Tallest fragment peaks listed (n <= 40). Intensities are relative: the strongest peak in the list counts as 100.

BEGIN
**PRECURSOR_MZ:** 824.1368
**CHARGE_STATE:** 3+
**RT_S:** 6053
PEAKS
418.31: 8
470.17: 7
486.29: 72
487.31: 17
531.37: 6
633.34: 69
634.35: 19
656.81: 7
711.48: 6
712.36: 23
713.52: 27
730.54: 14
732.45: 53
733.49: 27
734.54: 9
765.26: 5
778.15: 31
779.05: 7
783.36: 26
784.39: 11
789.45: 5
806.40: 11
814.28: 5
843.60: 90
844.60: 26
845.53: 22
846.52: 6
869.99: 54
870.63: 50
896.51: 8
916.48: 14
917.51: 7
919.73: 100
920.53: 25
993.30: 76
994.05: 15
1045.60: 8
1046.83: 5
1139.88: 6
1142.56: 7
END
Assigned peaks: b14++ (919.73); b5+ (843.60); b15++ (993.30); y4+ (486.29); y5+ (633.34); b13++ (869.99); y6+ (732.45); b11++ (778.15); y6+ isotope (733.49); b4-NH3+ or b10++ (713.52); b5+ isotope (844.60); y7+ (845.53); y5+ isotope (634.35); y4+ isotope (487.31); y8+ (916.48); b4+ (730.54); y9+ (1045.60); b1+ (418.31); y8+ isotope (917.51); b9++ (656.81); y7+ isotope (846.52); b18-H2O++ (1139.88)
Assignment: [TMTpro]-IAQLLPQEDLEALVM[Oxidation]PTLR (secure)
PTMs: a TMTpro tag on the N-terminus and oxidation on M15
Molecular formula: C104[13C]7H189N25[15N]2O33S
Error: +2.0 ppm
Matched intensity: 77%
Backbone bonds with an ion: 10 of 18
Protein: Serine/threonine-protein phosphatase 2A 65 kDa regulatory subunit A alpha isoform (PPP2R1A, P30153)
Location: 231-249
Protein's organism: Homo sapiens
Termini: one end was not made by the enzyme
Order not fixed by the main ion series: A2-L4, P6-D9, P16-R19

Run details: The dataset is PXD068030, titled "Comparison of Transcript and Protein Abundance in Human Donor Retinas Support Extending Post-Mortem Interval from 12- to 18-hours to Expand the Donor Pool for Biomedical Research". The specimen is from Homo sapiens. Sample conditions: material: retina (macular punch inferior to fovea); mixed in multiplex: post-mortem interval 12 h and 18 h, 7 donors; fraction: high pH fraction 29% acetonitrile. Protease for the digest: trypsin. MS2 spectra: CID, acquired on Orbitrap Eclipse. The fragment scans are low resolution (about ±0.5 m/z).